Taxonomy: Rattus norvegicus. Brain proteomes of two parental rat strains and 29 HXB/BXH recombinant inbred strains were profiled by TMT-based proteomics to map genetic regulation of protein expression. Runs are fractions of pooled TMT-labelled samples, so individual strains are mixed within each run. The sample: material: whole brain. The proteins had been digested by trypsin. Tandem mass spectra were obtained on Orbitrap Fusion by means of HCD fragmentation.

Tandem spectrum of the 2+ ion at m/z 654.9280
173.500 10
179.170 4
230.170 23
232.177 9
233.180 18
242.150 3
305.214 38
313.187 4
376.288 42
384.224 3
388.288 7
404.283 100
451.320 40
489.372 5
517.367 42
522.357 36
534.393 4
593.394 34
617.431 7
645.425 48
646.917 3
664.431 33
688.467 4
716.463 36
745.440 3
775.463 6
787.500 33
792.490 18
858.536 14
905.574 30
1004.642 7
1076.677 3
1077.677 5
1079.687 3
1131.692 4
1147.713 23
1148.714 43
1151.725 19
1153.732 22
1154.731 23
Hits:
- [+304.2071]-VLQAAAK[+304.2071]	0.99
PTMs: a TMTpro tag on the N-terminus and a TMTpro tag on K7
Formula: C47[13C]14H107N11[15N]4O15
Calculated monoisotopic mass: 1307.8422 Da
Cleavages seen: 6 of 6
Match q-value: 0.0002
Species: Rattus norvegicus
Measured neutral mass: 1307.841 Da
Order not shown by the fragments: none
Assignments:
  242.150 int LQ
  305.214 tag ion
  313.187 int LQA
  376.288 a1
  384.224 int LQAA
  404.283 b1
  451.320 y1
  489.372 a2
  517.367 b2
  522.357 y2
  593.394 y3
  617.431 a3
  645.425 b3
  664.431 y4
  688.467 a4
  716.463 b4
  775.463 y5-NH3
  787.500 b5
  792.490 y5
  858.536 b6
  905.574 y6